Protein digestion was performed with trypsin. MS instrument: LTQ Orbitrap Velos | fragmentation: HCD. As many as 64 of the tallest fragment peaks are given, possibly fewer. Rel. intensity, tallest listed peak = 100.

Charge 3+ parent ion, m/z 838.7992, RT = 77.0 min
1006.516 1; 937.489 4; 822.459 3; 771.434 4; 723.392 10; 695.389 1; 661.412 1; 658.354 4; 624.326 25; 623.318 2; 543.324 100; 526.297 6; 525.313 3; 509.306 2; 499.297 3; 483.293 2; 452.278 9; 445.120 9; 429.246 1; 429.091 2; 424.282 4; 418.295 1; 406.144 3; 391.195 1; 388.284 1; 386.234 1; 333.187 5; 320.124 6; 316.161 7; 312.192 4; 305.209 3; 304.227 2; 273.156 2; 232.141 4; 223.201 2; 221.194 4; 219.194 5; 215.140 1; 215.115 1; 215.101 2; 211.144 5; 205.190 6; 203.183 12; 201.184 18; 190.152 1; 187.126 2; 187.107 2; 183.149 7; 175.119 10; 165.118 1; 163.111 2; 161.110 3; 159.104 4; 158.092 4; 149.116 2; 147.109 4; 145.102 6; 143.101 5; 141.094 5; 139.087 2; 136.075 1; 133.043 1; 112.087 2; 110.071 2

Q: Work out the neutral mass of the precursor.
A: Subtract 1.00728 from the m/z and multiply the result by 3: 2513.376 Da.

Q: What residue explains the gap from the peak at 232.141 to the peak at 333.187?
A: Gap of 101.046 observed, consistent with residue mass 101.048 for threonine (T).

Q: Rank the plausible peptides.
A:
* (+304.21)-FGDVVDC(+57.02)TLK(+304.21)LDPITGR - 99%

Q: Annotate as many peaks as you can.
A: imm. R-NH3 112.087, imm. C(cam) 133.043, y1-NH3 158.092, y1 175.119, int PI-CO 183.149, int DV-CO 187.107, int PI 211.144, int DV 215.101, y2-NH3 215.115, int TL 215.140, y2 232.141, intact tag 305.209, int PIT 312.192, y3-NH3 316.161, y3 333.187, a1 424.282, y4-NH3 429.246, b1 452.278, b2 509.306, y5-H2O 525.313, y5-NH3 526.297, y5 543.324, b3 624.326, y6 658.354, int K(+304.21)LD 661.412, b4 723.392, y7 771.434, b5 822.459, b6 937.489

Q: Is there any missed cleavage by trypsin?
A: 1, after K10.

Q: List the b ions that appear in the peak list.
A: b1, b2, b3, b4, b5 and b6.

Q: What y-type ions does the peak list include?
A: y1, y2, y3, y5, y6 and y7.